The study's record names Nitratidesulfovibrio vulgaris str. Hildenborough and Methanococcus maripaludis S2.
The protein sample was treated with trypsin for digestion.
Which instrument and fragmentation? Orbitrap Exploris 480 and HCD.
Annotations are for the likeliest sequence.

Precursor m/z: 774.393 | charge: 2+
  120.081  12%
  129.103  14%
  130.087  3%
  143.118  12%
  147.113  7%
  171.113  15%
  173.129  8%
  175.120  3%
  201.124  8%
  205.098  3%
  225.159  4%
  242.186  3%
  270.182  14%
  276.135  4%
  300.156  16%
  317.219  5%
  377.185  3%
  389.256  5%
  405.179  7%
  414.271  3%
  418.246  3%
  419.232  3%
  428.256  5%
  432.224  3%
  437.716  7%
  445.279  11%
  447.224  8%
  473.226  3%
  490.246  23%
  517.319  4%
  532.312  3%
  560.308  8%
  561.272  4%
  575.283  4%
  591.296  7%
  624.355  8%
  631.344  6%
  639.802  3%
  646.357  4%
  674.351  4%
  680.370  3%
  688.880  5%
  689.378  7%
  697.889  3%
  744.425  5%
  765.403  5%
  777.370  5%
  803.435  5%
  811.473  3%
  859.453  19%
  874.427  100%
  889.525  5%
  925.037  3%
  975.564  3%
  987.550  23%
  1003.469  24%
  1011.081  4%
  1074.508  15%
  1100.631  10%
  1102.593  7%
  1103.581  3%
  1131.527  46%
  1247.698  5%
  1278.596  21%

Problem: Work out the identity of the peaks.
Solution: 175.120 y1; 490.246 y4; 591.296 y5; 777.370 y6; 874.427 y7; 437.716 y7^2+; 1003.469 y8; 1074.508 y9; 1131.527 y10; 1278.596 y11; 639.802 y11^2+; 270.182 b3; 674.351 b7; 129.103 a2; 242.186 a3; 646.357 a7; 143.118 GI-CO internal; 171.113 GI internal; 205.098 FG internal; 276.135 FGA internal; 405.179 FGAE internal; 120.081 immonium F

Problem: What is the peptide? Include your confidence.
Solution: VGIFGAEPWTPSMR (99%)

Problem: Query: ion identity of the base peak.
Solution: m/z: 874.427 | Ion: y7 | Description: the last 7 residues (PWTPSMR), charge 1+